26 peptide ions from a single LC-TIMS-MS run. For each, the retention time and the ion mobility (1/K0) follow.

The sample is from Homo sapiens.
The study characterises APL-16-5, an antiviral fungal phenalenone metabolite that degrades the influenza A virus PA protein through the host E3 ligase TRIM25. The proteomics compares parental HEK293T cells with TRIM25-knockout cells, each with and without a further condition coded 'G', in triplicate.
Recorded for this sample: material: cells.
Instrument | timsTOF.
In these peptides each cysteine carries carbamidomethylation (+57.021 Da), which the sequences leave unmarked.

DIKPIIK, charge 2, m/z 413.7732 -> 1/K0 0.830, RT 14.1 min
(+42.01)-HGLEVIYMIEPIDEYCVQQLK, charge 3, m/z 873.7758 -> 1/K0 1.097, RT 87.7 min
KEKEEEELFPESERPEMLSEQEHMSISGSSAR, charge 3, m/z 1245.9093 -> 1/K0 1.124, RT 43.5 min
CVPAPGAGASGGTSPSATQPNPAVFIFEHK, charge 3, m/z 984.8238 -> 1/K0 1.070, RT 64.0 min
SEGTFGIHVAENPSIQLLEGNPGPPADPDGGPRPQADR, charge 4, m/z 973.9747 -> 1/K0 0.942, RT 63.1 min
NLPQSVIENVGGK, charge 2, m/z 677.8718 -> 1/K0 0.970, RT 44.3 min
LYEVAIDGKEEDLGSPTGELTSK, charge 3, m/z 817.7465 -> 1/K0 0.967, RT 51.4 min
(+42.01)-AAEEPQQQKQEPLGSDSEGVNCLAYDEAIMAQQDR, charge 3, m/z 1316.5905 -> 1/K0 1.169, RT 64.9 min
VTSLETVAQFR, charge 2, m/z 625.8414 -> 1/K0 0.936, RT 47.2 min
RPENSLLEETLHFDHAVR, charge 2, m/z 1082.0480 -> 1/K0 1.207, RT 49.8 min
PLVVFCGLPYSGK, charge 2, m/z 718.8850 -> 1/K0 1.002, RT 69.9 min
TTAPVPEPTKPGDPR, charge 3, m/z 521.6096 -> 1/K0 0.800, RT 18.5 min
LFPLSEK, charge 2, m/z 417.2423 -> 1/K0 0.779, RT 40.8 min
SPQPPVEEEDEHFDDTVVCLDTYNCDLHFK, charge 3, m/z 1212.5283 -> 1/K0 1.109, RT 64.5 min
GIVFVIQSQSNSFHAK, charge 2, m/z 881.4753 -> 1/K0 1.156, RT 50.6 min
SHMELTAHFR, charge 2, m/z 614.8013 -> 1/K0 0.951, RT 20.8 min
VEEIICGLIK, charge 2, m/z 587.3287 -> 1/K0 0.914, RT 59.0 min
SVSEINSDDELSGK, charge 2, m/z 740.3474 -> 1/K0 1.005, RT 22.8 min
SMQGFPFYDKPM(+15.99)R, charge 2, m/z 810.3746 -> 1/K0 1.071, RT 44.1 min
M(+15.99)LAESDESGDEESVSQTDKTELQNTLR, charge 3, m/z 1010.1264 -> 1/K0 1.064, RT 36.7 min
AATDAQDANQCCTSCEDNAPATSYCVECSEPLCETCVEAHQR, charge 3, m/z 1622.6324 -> 1/K0 1.265, RT 40.9 min
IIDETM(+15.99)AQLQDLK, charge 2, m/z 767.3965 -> 1/K0 1.042, RT 40.6 min
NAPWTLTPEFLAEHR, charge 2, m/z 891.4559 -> 1/K0 1.125, RT 68.0 min
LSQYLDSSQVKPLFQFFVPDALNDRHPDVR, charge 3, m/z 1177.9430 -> 1/K0 1.157, RT 79.6 min
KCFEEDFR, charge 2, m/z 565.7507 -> 1/K0 0.890, RT 20.0 min
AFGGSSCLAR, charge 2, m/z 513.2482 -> 1/K0 0.856, RT 19.3 min